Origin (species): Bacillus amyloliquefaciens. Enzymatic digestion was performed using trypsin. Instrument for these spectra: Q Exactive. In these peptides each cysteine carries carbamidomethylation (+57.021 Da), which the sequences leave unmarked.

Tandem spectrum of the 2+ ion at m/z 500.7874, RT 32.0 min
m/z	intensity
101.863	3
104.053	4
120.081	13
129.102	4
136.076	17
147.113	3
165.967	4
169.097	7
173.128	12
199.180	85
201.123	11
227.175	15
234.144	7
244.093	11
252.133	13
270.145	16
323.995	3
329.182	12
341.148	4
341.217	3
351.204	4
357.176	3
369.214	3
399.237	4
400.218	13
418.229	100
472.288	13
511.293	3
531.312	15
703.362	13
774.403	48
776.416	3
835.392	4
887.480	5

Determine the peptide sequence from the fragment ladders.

Taking the precursor at m/z 500.7874 with its charge of 2+, we get a neutral mass of 999.560 Da.

y series read C-terminus first; origin at water plus a proton (19.018):
y1 147.113: +128.095 = K
y2 234.144: +87.031 = S
y4 418.229: +184.085 = a gap that may be P + S (this step gives no order)
y5 531.312: +113.083 = L/I
y7 703.362: +172.050 = a gap that may be D + G (this step gives no order)
y8 774.403: +71.041 = A
y9 887.480: +113.077 = L/I
How far from the last y ion to MH+? 113.09 = L/I

These steps get as far as LLA{172.050}L{184.085}SK, leaving the gaps open. L = Leu or Ile.

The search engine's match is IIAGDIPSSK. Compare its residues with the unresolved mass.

- GD: calculated 172.048, observed 172.050
- PS: calculated 184.085, observed 184.085
Calculated mass 999.560 Da; observed 999.560 Da.

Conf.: 99%
Identified fragments: 129.102: y1-H2O | 147.113: y1 | 199.180: a2 | 227.175: b2 | 234.144: y2 | 244.093: internal AGD | 357.176: internal IAGD | 400.218: y4-H2O | 418.229: y4 | 531.312: y5 | 703.362: y7 | 774.403: y8 | 887.480: y9